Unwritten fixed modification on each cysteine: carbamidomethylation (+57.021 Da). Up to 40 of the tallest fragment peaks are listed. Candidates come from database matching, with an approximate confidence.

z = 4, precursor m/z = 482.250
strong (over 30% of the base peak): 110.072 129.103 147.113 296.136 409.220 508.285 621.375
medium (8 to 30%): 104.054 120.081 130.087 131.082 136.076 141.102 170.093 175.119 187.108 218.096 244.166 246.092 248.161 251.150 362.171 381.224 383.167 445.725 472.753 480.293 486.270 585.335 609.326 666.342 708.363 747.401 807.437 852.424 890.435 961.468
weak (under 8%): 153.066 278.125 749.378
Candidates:
1) SAHLVLVNMASGHTPYTK, 90%
Modifications: none
Chemical formula: C85H136N24O25S
Cleavages seen: 9 of 17
Species: Neurospora crassa
Observed mass: 1924.971 Da
Peak assignments: 104.054 [immonium M], 110.072 [immonium H], 129.103 [y1-H2O], 130.087 [y1-NH3], 131.082 [a2], 136.076 [immonium Y], 147.113 [y1], 218.096 [internal NM-CO], 246.092 [internal NM], 248.161 [y2], 251.150 [internal HL], 278.125 [b3-H2O], 296.136 [b3], 362.171 [internal TPY], 381.224 [a4], 383.167 [internal SGHT], 409.220 [b4], 445.725 [y8 2+], 480.293 [a5], 508.285 [b5], 609.326 [y5], 621.375 [b6], 749.378 [b15-H2O 2+], 890.435 [y8], 961.468 [y9]

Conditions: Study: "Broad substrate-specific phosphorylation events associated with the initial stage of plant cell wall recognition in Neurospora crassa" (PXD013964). Sample: Neurospora crassa. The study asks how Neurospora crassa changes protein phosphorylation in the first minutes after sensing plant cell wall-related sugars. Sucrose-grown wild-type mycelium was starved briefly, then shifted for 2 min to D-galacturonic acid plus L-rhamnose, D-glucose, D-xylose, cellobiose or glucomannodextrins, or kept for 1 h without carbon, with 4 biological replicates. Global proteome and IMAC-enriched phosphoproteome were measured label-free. Sample conditions: strain: FGSC 2489; genotype: wild type; medium: Vogel's salts, pre-grown on 2% sucrose; treatment: D-xylose; dose: 2 mM; time: 2 minute. Proteolysis: trypsin. The instrument in this experiment was Q Exactive.